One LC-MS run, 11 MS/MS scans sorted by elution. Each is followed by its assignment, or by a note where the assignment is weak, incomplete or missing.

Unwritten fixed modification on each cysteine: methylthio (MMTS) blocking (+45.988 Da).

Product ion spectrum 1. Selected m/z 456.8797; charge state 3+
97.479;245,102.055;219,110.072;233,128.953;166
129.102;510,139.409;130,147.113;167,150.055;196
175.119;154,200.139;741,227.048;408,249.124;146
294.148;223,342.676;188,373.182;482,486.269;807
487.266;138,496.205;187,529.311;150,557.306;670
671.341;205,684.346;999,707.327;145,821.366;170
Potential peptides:
  RESIANNSSDM[Oxidation]K as its M+1 isotope | 99%
Formula: C52H90N18O23S
Backbone bonds with an ion: 7 of 11
From protein: Amidophosphoribosyltransferase (ADE4, P04046)
Peak assignments: {"102.055": "Imm-E", "129.102": "y1-H2O", "147.113": "y1", "294.148": "y2", "373.182": "b3", "486.269": "b4", "496.205": "y4", "529.311": "a5", "557.306": "b5", "671.341": "b6"}

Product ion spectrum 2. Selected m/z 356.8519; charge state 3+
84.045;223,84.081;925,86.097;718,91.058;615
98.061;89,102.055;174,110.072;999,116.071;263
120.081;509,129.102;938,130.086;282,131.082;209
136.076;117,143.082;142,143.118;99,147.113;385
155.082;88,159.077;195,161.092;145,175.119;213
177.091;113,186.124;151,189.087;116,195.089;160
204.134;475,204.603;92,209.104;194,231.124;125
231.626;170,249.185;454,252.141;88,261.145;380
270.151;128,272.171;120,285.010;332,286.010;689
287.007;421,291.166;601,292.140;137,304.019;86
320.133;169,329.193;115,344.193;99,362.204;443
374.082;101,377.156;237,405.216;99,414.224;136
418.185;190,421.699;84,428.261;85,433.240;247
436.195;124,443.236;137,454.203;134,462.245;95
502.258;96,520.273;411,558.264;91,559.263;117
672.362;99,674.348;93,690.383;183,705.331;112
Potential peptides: none found

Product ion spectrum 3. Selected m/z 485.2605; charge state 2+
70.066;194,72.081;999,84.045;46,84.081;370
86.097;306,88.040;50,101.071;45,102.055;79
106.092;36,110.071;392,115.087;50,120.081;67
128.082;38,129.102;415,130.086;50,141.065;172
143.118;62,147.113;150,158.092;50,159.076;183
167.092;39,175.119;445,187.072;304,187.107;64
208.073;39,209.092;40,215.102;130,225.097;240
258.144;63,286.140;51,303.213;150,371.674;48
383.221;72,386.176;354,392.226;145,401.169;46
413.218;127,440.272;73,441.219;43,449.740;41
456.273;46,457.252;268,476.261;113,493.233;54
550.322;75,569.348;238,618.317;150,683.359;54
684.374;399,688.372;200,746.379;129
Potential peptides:
  ADVDLH[Oxidation]KR | 70%
  something else | 30%
Peak assignments: {"72.081": "Imm-V", "84.081": "Imm-K-NH3", "86.097": "Imm-L/I", "88.040": "Imm-D", "110.071": "Imm-H", "158.092": "y1-NH3", "159.076": "a2", "175.119": "y1", "187.072": "b2", "187.107": "int. DV-CO", "215.102": "int. DV", "258.144": "a3", "286.140": "b3", "303.213": "y2", "383.221": "y6-H2O²⁺", "392.226": "y6²⁺", "401.169": "b4", "449.740": "y7²⁺", "456.273": "y3", "569.348": "y4", "684.374": "y5"}

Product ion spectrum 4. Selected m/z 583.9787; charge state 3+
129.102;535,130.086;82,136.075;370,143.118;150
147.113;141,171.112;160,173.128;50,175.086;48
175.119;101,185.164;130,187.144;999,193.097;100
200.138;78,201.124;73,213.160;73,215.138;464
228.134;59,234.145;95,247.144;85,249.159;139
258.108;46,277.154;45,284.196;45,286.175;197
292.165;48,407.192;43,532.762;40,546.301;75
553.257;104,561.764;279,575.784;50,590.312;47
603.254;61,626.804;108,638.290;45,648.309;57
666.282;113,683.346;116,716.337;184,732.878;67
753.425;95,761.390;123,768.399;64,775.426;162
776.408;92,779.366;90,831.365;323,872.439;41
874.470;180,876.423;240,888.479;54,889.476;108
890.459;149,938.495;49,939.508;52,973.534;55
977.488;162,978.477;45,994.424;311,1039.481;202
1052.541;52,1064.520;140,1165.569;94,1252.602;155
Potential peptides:
  TLAVLSTSSN[Deamidated]GKENLSK | 95%
Formula: C73H128N20O29
Backbone bonds with an ion: 12 of 16
From protein: E3 ubiquitin-protein ligase TOM1 (TOM1, Q03280)
Peak assignments: {"129.102": "y1-H2O", "130.086": "y1-NH3", "147.113": "y1", "187.144": "a2", "215.138": "b2", "234.145": "y2", "284.196": "int. LAV", "286.175": "b3", "532.762": "y10²⁺", "590.312": "y5", "626.804": "y12²⁺", "683.346": "y13²⁺", "732.878": "y14²⁺", "768.399": "y15²⁺", "775.426": "y7", "872.439": "y8-H2O", "890.459": "y8", "977.488": "y9", "1064.520": "y10", "1165.569": "y11", "1252.602": "y12"}

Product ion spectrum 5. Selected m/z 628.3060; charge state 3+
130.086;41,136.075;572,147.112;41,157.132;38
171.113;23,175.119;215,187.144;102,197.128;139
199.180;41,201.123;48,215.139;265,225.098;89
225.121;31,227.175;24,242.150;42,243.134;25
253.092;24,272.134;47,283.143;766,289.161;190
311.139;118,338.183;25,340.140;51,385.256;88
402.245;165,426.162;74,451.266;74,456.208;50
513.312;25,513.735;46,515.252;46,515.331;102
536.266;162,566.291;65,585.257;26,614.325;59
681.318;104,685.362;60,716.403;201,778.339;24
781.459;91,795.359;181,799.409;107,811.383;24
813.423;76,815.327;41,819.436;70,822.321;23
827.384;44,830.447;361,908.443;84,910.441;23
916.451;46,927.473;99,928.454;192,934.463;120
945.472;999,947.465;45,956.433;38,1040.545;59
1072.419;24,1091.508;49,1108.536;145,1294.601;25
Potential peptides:
  EIESKEEQLNDDLYR as its M+2 isotope | 99%
Formula: C79H125N21O32
Backbone bonds with an ion: 9 of 14
From protein: Sensitive to high expression protein 9, mitochondrial (SHE9, Q04172)
Peak assignments: {"136.075": "Imm-Y", "175.119": "y1", "215.139": "a2", "225.121": "b2-H2O", "243.134": "b2", "338.183": "y2", "451.266": "y3", "566.291": "y4", "681.318": "y5", "778.339": "y6-NH3", "795.359": "y6", "827.384": "b7-H2O", "908.443": "y7", "956.433": "b8-NH3", "1294.601": "y10"}

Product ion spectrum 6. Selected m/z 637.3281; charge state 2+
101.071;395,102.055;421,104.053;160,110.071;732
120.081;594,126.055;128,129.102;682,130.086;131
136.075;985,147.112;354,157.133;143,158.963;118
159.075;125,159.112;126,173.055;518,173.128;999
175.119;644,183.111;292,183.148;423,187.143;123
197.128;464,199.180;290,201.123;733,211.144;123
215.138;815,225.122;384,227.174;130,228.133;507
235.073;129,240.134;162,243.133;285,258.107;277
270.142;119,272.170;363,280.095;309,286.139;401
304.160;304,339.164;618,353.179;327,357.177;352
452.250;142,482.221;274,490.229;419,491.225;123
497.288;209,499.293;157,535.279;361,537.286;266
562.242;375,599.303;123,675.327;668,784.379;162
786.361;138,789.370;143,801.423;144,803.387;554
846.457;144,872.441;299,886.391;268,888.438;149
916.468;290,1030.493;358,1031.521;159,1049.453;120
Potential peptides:
  ELNLQIEEER as its M+1 isotope | 99%
Formula: C53H89N15O21
Backbone bonds with an ion: 7 of 9
From protein: Vacuolar protein sorting-associated protein 64 (VPS64, Q03944)
Peak assignments: {"101.071": "Imm-Q", "102.055": "a1", "175.119": "y1", "215.138": "a2", "225.122": "b2-H2O", "243.133": "b2", "304.160": "y2", "339.164": "b3-H2O", "357.177": "b3", "452.250": "b4-H2O", "562.242": "y4", "675.327": "y5", "786.361": "y6-NH3", "803.387": "y6", "916.468": "y7"}

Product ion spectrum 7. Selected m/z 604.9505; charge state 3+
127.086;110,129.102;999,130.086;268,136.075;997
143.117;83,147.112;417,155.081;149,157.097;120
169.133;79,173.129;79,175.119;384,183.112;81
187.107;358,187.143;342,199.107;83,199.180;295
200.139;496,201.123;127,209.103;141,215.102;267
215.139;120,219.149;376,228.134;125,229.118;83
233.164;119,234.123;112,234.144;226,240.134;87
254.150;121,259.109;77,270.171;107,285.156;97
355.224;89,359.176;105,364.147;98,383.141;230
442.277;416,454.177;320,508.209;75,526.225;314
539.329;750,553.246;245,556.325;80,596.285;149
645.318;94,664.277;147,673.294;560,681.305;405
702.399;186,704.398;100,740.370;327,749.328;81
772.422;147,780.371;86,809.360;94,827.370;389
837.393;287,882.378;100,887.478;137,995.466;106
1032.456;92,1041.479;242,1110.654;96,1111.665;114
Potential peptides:
  AHTSEFPGFGVQVACSK as its M+2 isotope | 99%
Formula: C79H119N21O24S2
Backbone bonds with an ion: 13 of 16
From protein: tRNA-dihydrouridine(47) synthase [NAD(P)(+)] (DUS3, Q06053)
Peak assignments: {"129.102": "y1-H2O", "130.086": "y1-NH3", "147.112": "y1", "209.103": "b2", "234.144": "y2", "285.156": "int. GVQ", "364.147": "int. SEF", "383.141": "y3", "454.177": "y4", "508.209": "b5-H2O", "526.225": "b5", "553.246": "y5", "664.277": "y6-NH3", "673.294": "b6", "681.305": "y6", "780.371": "y7", "809.360": "b8-H2O", "827.370": "b8", "837.393": "y8", "1041.479": "y10"}

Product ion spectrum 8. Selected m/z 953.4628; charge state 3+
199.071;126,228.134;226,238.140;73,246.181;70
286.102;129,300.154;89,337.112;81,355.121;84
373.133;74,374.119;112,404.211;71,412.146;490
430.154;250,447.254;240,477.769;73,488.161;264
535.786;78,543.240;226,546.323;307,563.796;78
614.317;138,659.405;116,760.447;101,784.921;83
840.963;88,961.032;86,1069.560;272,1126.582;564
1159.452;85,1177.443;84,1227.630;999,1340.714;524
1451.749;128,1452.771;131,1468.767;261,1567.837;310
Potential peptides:
  ESSSGLENDEEIVQLTGN[Deamidated]GHTIVNSVK as its M+1 isotope | 90%
Formula: C118H193N33O49
Backbone bonds with an ion: 13 of 26
From protein: Rab proteins geranylgeranyltransferase component A (MRS6, P32864)
Peak assignments: {"199.071": "b2-H2O", "228.134": "int. VQ", "246.181": "y2", "286.102": "b3-H2O", "300.154": "int. GLE", "373.133": "b4-H2O", "374.119": "int. DEE", "430.154": "b5-H2O", "447.254": "y4", "477.769": "y9²⁺", "488.161": "int. ENDE", "543.240": "b6-H2O", "546.323": "y5", "563.796": "y11²⁺", "614.317": "y12²⁺", "659.405": "y6", "760.447": "y7", "840.963": "y16²⁺", "1069.560": "y10", "1126.582": "y11", "1177.443": "b11", "1227.630": "y12", "1340.714": "y13", "1451.749": "y14-NH3", "1468.767": "y14", "1567.837": "y15"}

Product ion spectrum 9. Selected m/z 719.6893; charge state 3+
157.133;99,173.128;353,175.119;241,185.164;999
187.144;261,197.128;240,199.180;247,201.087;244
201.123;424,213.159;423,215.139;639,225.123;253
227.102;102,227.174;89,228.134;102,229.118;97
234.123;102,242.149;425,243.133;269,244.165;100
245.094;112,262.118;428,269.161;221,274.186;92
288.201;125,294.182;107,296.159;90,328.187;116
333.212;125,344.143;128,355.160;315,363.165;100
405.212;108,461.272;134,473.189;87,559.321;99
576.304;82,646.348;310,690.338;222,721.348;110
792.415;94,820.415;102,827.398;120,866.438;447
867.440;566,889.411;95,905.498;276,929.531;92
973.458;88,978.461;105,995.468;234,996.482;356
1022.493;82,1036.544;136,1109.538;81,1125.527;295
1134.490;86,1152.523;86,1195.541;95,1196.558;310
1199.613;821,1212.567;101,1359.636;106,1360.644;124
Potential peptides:
  LVDLDELFEQQHNN[Deamidated]QSVK | 85%
  LVDLDELFEQQHN[Deamidated]NQSVK | 10%
The doubt is over which residue is modified.
Formula: C93H145N25O34
Backbone bonds with an ion: 10 of 17
From protein: Pentafunctional AROM polypeptide (ARO1, P08566)
Peak assignments for the first candidate: {"185.164": "a2", "213.159": "b2", "328.187": "b3", "333.212": "y3", "461.272": "y4", "576.304": "y5", "690.338": "y6", "827.398": "y7", "1022.493": "y17²⁺", "1195.541": "y10-NH3", "1212.567": "y10", "1359.636": "y11", "1360.644": "y11 iso1"}

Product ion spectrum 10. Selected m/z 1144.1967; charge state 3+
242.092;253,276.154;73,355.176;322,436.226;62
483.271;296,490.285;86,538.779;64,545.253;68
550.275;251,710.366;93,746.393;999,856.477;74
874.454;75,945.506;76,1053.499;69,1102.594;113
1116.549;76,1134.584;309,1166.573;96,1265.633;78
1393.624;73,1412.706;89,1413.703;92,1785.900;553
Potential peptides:
  TSAN[Deamidated]GIVQFTYGGDGLDPLEM[Oxidation]EGNAQPVNFNR as its M+2 isotope | 60%
  something else | 40%
Peak assignments: {"436.226": "y3", "545.253": "b6", "550.275": "y4", "746.393": "y6", "874.454": "y7", "945.506": "y8", "1116.549": "y10"}

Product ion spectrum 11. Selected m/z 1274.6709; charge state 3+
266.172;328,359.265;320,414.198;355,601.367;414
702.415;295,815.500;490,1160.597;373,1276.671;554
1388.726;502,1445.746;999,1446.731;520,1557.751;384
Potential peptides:
  ENAVLYKPTFLANQITLALM[Oxidation]QGLDTEDLTNQLVK as its M+1 isotope | 65%
  ENAVLYKPTFLAN[Deamidated]QITLALM[Oxidation]QGLDTEDLTNQLVK | 20%
  something else | 15%
A deamidated peptide is hard to tell from a heavier isotope of the unmodified one.
From protein: Coatomer subunit epsilon (SEC28, P40509)
Peak assignments for the first candidate: {"359.265": "y3", "414.198": "b4", "601.367": "y5", "702.415": "y6", "815.500": "y7", "1388.726": "y12", "1445.746": "y13"}

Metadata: The origin of the sample is Saccharomyces cerevisiae. Sample conditions: material: whole cell lysate, affinity pulldown eluate; medium: YPD; time: mid-exponential phase. Digestion was done with trypsin. The spectra were recorded on Q Exactive.